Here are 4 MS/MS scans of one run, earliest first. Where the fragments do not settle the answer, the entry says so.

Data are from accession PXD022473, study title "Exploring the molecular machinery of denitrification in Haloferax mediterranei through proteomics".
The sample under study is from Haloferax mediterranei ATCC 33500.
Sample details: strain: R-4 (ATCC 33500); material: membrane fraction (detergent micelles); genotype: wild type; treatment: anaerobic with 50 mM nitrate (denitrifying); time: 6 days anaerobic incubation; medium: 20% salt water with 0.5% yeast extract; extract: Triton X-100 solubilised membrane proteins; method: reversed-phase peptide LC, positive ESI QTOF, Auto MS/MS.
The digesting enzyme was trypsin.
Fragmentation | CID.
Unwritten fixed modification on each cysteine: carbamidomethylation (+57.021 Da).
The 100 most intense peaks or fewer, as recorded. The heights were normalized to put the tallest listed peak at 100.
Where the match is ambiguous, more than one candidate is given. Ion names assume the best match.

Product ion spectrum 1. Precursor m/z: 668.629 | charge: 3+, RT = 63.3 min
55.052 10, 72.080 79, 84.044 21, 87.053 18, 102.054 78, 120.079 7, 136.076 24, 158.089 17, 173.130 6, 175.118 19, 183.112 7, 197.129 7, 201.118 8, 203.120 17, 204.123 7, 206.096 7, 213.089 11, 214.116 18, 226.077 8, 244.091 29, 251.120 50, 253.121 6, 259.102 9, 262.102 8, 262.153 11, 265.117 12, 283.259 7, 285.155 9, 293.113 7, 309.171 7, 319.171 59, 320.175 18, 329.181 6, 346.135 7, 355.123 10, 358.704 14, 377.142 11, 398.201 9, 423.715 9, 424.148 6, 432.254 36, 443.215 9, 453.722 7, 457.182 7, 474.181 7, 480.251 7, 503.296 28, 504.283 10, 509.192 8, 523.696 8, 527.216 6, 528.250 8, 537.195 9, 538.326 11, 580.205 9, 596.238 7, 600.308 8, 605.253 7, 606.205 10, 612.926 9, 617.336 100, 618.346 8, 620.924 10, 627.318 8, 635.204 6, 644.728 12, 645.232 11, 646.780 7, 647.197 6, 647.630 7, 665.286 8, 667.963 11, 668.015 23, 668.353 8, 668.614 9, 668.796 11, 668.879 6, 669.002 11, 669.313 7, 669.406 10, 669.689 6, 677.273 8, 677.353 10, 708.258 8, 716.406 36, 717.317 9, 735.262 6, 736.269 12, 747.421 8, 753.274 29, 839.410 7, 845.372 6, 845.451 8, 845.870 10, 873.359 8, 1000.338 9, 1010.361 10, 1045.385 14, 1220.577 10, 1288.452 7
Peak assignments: 617.34 y6; 72.08 imm. V; 102.05 imm. E; 319.17 y3; 251.12 a2; 716.41 y7; 432.25 y4; 244.09 internal-EN; 753.27 b6; 503.30 y5; 136.08 imm. Y; 84.04 imm. E-H2O; 175.12 y1; 320.18 y3 isotope; 158.09 y1-NH3; 1045.39 b8; 358.70 y7++; 265.12 internal-EY-CO; 262.15 y2; 285.16 internal-VNA; 537.20 b4; 600.31 y6-NH3; 845.45 y8; 120.08 imm. F; 1288.45 b10; 480.25 y9++; 309.17 y6++; 293.11 internal-EY; 735.26 b6-H2O; 329.18 internal-ALGS
First choice: FMEESEYENEVNALGSR
Estimated probability: 0.99
Calculated monoisotopic mass: 2002.8578 Da
Taxon: Haloferax mediterranei
Neutral mass: 2002.865 Da

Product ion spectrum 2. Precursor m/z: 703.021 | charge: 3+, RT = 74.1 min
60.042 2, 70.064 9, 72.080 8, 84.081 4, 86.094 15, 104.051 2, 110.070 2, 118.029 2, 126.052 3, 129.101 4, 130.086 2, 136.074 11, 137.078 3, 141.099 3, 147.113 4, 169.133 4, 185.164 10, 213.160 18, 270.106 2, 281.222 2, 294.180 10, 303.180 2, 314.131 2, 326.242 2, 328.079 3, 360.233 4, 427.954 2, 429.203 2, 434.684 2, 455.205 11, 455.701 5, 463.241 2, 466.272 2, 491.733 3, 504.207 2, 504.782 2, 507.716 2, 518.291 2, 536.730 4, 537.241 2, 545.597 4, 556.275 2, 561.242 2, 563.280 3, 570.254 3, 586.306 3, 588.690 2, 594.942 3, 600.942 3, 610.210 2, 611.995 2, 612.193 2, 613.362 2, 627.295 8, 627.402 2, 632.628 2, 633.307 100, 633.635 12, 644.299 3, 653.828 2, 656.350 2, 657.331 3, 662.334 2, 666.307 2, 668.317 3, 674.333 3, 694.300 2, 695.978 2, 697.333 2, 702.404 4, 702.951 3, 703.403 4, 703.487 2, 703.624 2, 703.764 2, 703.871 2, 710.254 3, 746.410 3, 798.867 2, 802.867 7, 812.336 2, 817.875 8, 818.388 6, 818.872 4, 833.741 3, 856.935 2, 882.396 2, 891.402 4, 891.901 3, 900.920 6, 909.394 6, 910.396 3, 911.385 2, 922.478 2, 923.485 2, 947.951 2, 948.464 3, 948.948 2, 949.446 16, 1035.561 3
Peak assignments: 213.16 b2; 86.09 imm. L/I; 136.07 imm. Y; 185.16 a2; 70.06 imm. P; 817.88 y14++; 72.08 imm. V; 147.11 y1; 84.08 imm. K-NH3; 129.10 y1-H2O; 891.40 y15++; 137.08 imm. Y isotope; 891.90 y15++ isotope; 110.07 imm. H; 326.24 b3; 947.95 y16++; 130.09 y1-NH3; 882.40 y15-H2O++
First choice: VLLFPDTYTNYNHPEVGK
Estimated probability: 0.60
Neutral mass: 2106.041 Da

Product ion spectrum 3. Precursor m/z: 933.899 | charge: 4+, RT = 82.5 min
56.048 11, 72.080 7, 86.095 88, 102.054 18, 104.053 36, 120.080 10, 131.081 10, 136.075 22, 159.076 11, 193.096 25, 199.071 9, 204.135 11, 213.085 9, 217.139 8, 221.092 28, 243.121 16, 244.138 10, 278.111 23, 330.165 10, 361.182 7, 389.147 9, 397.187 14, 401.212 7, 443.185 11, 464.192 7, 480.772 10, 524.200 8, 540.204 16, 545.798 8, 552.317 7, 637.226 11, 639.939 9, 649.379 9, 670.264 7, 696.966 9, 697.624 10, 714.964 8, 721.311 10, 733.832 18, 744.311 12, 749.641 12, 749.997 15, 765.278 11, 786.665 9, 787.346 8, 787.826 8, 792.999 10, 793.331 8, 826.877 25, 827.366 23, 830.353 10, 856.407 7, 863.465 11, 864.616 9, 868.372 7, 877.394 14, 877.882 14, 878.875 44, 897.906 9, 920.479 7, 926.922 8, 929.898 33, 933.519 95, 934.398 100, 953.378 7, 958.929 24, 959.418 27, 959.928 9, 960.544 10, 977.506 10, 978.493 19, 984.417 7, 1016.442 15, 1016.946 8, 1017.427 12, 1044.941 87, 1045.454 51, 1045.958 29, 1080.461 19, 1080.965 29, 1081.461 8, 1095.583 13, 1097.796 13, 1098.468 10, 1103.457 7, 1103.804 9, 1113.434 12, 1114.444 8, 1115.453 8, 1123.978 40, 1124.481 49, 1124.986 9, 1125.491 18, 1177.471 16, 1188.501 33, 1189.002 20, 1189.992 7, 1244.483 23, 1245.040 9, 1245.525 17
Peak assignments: 86.10 imm. L/I; 1044.94 y19++; 1124.48 y21++ isotope; 878.88 y32++++; 1123.98 y21++; 104.05 imm. M; 1188.50 y22++; 1080.97 y20++ isotope; 221.09 b2; 826.88 y15++; 193.10 a2; 958.93 y17++; 278.11 b3; 1244.48 b11; 136.08 imm. Y; 1189.00 y22++ isotope; 1080.46 y20++; 102.05 imm. E; 733.83 y14++; 1125.49 y21++ 3rd isotope; 540.20 b5; 1016.44 y18++; 877.39 y16++; 749.64 y21+++; 1113.43 b10; 637.23 b6-NH3; 204.14 y2; 765.28 b7-NH3; 159.08 internal-SA; 330.17 internal-LES; 120.08 imm. F; 131.08 internal-SA-CO; 830.35 y23+++; 696.97 y19+++; 1124.99 y21++ 2nd isotope; 1245.04 y23++; 864.62 y31++++; 1016.95 y18++ isotope; 1081.46 y20++ 2nd isotope; 1115.45 y21-NH3++; 1114.44 b10 isotope; 1103.46 y30+++; 984.42 b9; 868.37 y16-H2O++
First choice: GYGFDNQTTEMLESAGDYTWGDSHHPSLSETDGK
Estimated probability: 0.99
Calculated monoisotopic mass: 3731.5594 Da
Taxon: Haloferax mediterranei
Neutral mass: 3731.567 Da

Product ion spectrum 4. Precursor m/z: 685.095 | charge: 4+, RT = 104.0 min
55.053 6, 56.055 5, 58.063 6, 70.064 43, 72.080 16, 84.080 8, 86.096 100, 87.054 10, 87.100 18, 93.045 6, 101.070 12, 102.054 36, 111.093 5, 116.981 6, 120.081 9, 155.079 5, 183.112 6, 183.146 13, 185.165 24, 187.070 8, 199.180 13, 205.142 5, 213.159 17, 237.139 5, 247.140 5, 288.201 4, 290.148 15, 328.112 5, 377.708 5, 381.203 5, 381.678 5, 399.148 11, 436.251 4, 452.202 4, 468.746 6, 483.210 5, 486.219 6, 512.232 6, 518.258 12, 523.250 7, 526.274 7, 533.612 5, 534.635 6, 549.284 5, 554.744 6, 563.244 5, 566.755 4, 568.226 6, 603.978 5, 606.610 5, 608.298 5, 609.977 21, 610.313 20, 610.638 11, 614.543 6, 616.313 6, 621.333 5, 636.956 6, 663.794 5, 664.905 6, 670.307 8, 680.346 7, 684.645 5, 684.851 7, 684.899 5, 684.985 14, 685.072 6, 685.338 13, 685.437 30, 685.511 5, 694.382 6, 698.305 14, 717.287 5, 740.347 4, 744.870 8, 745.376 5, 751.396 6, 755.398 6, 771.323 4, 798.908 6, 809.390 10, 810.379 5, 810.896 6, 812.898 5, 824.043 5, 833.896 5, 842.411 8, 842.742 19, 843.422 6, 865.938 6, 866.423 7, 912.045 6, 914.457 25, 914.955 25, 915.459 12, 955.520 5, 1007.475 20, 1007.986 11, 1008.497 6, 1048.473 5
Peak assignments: 86.10 imm. L/I; 70.06 imm. P; 102.05 imm. E; 914.46 y15++; 914.96 y15++ isotope; 185.17 a2; 609.98 y15+++; 1007.48 y17++; 610.31 y15+++ isotope; 842.74 y22+++ isotope; 87.10 imm. L/I isotope; 213.16 b2; 72.08 imm. V; 290.15 y2; 518.26 y4; 915.46 y15++ 2nd isotope; 87.05 imm. N; 809.39 y13++; 744.87 y12++; 842.41 y22+++; 680.35 y11++; 486.22 y8-H2O++; 865.94 y14++; 512.23 internal-PDDAL; 745.38 y12++ isotope; 328.11 internal-PDD
First choice: IVPDDALGEPLEEIRTEVNELDDR
Estimated probability: 0.90
Calculated monoisotopic mass: 2736.3454 Da
Taxon: Haloferax mediterranei
Neutral mass: 2736.351 Da